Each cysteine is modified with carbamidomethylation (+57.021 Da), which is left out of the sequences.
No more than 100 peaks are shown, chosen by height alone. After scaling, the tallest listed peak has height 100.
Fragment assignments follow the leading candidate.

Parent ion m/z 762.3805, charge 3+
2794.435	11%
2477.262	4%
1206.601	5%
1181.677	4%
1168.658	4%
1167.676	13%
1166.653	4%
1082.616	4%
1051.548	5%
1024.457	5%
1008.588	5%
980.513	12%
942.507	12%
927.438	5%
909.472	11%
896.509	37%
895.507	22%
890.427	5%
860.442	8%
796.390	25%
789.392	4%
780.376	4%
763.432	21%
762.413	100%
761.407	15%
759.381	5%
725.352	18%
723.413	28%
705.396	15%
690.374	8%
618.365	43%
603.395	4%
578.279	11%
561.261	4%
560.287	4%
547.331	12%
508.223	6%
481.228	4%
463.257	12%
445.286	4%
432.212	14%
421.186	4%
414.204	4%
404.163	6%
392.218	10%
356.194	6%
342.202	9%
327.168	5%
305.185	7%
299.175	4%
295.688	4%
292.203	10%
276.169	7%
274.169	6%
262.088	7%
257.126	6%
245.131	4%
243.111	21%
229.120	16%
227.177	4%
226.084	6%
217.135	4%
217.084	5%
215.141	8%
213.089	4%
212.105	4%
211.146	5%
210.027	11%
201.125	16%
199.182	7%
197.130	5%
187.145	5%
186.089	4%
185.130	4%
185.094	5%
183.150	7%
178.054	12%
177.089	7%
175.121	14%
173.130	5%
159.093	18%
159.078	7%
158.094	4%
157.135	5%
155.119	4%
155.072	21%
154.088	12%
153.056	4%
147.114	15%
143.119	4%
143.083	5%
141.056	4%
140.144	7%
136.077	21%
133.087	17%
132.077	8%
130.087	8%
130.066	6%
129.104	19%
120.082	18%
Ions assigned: y1 +K = 147.114; y3 +GT = 305.185; y4 +S = 392.218; y5 +A = 463.257; y6 +D = 578.279; y7 +F = 725.352; y8 +A = 796.390; y9 +L = 909.472; y10 +A = 980.513; y11 +A = 1051.548; b2 +AA = 143.083; b3 +N = 257.126; b4 +M(ox) = 404.163; b10 = 1024.457; b11++ +P = 561.261; y1-H2O = 129.104; y1-NH3 = 130.087; imm(F) = 120.082
Match: AANM(ox)IPAHDSPLAALAFDASGTK, 0.99
Calculated monoisotopic mass: 2284.1158 Da | Error: +1.7 ppm | Intensity explained: 19% | Backbone bonds with an ion: 15 of 22 | Residues whose order the peaks leave open: I5-S10, G21-T22

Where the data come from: In terms of species, the sample is from Homo sapiens. Sample details: strain: Jurkat clone E6-1; material: cells; medium: RPMI-1640 with 10% FBS. The protease used was trypsin. Data acquired on Q Exactive. Multiply charged fragments may be listed at their singly charged m/z, since the data were charge-deconvoluted.